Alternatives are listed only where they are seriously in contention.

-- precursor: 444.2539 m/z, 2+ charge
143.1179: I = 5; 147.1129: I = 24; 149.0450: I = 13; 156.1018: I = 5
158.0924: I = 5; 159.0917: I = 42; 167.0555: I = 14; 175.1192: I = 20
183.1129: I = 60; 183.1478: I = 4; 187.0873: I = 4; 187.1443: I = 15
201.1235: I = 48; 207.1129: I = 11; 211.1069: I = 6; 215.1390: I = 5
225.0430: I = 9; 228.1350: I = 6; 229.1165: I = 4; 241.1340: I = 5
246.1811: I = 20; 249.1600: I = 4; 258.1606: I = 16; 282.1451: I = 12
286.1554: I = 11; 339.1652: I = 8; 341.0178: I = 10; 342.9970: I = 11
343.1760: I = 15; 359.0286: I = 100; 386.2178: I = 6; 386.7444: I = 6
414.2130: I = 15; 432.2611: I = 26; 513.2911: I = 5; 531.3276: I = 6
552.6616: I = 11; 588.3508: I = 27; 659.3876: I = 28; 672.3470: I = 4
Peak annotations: 147.11 y1 | 246.18 y2 | 432.26 y3 | 531.33 y4 | 588.35 y5 | 659.39 y6 | 229.12 b2 | 211.11 b2-H2O | 282.15 b3-H2O | 339.17 b4-H2O | 201.12 a2 | 228.14 internal-VAG | 343.18 internal-GVW | 414.21 internal-AGVW | 159.09 immonium W
Suggested sequence: EVAGVWVK - 0.99
Chemical formula: C42H66N10O11; Calculated monoisotopic mass: 886.4913 Da; Error: +2.2 ppm; Bond coverage: 6 of 7; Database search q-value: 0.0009; From protein: GM2 activator protein (GM2A, Q3S4D6); Residues: 89-96; Species: Equus caballus

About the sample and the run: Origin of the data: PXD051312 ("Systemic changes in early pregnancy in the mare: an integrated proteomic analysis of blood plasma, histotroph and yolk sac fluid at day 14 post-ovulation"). Organism: Equus caballus. The proteins underwent trypsin digestion. Fragmentation = HCD.